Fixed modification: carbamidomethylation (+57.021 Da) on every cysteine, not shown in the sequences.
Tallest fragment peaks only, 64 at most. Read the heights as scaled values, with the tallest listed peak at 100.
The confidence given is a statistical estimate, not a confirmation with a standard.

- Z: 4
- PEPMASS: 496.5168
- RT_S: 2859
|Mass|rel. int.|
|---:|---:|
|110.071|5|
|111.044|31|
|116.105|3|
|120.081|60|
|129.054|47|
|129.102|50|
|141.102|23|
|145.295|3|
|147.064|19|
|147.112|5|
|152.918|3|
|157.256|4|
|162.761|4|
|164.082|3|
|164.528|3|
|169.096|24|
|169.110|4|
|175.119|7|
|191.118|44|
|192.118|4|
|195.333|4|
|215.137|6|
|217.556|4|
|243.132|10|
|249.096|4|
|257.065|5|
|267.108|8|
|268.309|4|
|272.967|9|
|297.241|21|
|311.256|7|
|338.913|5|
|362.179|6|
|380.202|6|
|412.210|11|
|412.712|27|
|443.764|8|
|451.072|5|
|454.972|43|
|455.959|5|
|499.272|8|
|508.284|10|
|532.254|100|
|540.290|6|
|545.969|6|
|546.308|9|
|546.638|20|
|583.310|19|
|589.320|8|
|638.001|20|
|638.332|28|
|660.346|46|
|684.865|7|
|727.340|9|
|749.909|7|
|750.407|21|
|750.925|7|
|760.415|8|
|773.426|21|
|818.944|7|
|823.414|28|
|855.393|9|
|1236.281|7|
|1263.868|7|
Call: AFEHLQ[Deamidated]QLELIKPMER
Probability correct: 0.80
Also possible: AFEHLQQLELIKPMER picked at isotope +1 (0.05)
The 1 Da shift has two readings: isotope or deamidation.
From protein: Origin recognition complex subunit 4 (ORC4, O43929)
Residues: 375-390
Annotation for the leading candidate:
| m/z | ion |
|---|---|
| 110.07 | imm(H) |
| 120.08 | imm(F) |
| 175.12 | y1 |
| 191.12 | a2 |
| 192.12 | a2 isotope |
| 443.76 | y7^2+ |
| 499.27 | y8-H2O^2+ |
| 508.28 | y8^2+ |
| 532.25 | y4 |
| 545.97 | y13^3+ |
| 546.31 | y13^3+ isotope |
| 638.00 | y15^3+ |
| 638.33 | y15^3+ isotope |
| 660.35 | y5 |
| 684.87 | y11-NH3^2+ |
| 727.34 | b6 |
| 749.91 | y12^2+ |
| 773.43 | y6 |
| 855.39 | b7 |

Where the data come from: The sample under study is from Homo sapiens. Proteins were proteolysed with trypsin. Note that fragmentation was by HCD.